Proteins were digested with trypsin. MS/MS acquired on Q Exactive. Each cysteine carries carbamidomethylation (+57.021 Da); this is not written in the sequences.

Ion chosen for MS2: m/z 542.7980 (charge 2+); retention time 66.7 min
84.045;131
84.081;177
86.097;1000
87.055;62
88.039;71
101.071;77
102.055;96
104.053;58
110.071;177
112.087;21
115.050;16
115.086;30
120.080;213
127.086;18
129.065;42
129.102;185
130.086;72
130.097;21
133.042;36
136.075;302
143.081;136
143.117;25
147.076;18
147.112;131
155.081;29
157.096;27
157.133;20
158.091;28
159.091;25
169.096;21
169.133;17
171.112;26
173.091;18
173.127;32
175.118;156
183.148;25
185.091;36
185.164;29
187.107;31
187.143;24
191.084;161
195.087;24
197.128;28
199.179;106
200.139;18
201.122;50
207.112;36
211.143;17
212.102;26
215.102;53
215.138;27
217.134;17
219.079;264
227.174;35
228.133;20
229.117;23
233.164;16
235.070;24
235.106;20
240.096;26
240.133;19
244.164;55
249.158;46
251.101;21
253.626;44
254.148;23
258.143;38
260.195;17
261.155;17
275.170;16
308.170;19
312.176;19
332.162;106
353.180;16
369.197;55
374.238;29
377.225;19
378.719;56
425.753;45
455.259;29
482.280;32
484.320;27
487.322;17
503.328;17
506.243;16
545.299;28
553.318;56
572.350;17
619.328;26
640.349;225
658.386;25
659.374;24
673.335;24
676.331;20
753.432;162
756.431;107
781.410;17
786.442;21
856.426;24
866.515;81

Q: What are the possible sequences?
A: SMLLSAIGHR, very high

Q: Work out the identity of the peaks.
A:
m/z 86.10: immonium L/I
m/z 104.05: immonium M
m/z 110.07: immonium H
m/z 112.09: immonium R-NH3
m/z 143.12: internal IG-CO
m/z 158.09: y(1)-NH3
m/z 171.11: internal IG
m/z 173.13: internal LS-CO
m/z 175.12: y(1)
m/z 191.08: a(2)
m/z 195.09: internal GH
m/z 199.18: internal LL-CO
m/z 201.12: internal LS
m/z 219.08: b(2)
m/z 227.17: internal LL
m/z 308.17: internal IGH
m/z 312.18: y(2)
m/z 332.16: b(3)
m/z 369.20: y(3)
m/z 482.28: y(4)
m/z 553.32: y(5)
m/z 640.35: y(6)
m/z 753.43: y(7)
m/z 866.52: y(8)